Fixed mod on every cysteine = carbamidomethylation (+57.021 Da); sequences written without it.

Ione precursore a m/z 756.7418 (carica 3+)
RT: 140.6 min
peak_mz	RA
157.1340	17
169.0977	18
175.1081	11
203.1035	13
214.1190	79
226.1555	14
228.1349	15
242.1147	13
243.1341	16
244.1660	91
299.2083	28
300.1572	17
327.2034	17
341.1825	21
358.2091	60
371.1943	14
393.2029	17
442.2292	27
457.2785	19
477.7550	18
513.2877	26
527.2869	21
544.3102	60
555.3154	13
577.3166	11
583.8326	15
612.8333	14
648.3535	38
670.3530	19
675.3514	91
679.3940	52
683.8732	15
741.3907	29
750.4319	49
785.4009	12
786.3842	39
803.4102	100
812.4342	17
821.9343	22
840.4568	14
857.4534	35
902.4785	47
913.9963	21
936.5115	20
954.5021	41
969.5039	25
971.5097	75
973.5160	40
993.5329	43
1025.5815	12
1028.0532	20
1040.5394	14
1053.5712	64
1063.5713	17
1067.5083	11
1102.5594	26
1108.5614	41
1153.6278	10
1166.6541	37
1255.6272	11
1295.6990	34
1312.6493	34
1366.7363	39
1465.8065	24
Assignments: 244.1660 is y2 +PK | 358.2091 is y3 +N | 457.2785 is y4 +V | 544.3102 is y5 +S | 675.3514 is y6 +M | 803.4102 is y7 +Q | 902.4785 is y8 +V | 973.5160 is y9 +A | 1102.5594 is y10 +E | 821.9343 is y15++ | 857.4534 is y16++ +A | 913.9963 is y17++ +L | 971.5097 is y18++ +D | 1028.0532 is y19++ +I | 1063.5713 is y20++ +A | 214.1190 is b3 +AAA | 327.2034 is b4 +I | 442.2292 is b5 +D | 555.3154 is b6 +L | 954.5021 is b10 | 477.7550 is b10++ | 1053.5712 is b11 +V | 527.2869 is b11++ | 1166.6541 is b12 +L | 583.8326 is b12++ | 1295.6990 is b13 +E | 648.3535 is b13++ | 1366.7363 is b14 +A | 683.8732 is b14++ | 1465.8065 is b15 +V | 226.1555 is y2-H2O | 341.1825 is y3-NH3 | 785.4009 is y7-H2O | 786.3842 is y7-NH3 | 393.2029 is y7-H2O++ | 299.2083 is a4 | 1025.5815 is a11 | 228.1349 is VQ internal | 243.1341 is LE internal | 300.1572 is AID internal | 371.1943 is AAID internal
Best match: AAAIDLAGRDVLEAVQMSVNPK (prob. 99%)
Mods: none
Molecular formula: C97H166N28O32S
Theoretical neutral mass: 2267.1944 Da
Explained intensity: 73%
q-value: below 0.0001
Measured neutral mass: 2267.204 Da
Stretches of unproven order: G8-D10, P21-K22

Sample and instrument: The sample derives from Staphylococcus aureus. Conditions of this sample: material: cytoplasmic proteins; method: label-free nanoLC-MS/MS. The proteins were cleaved with trypsin.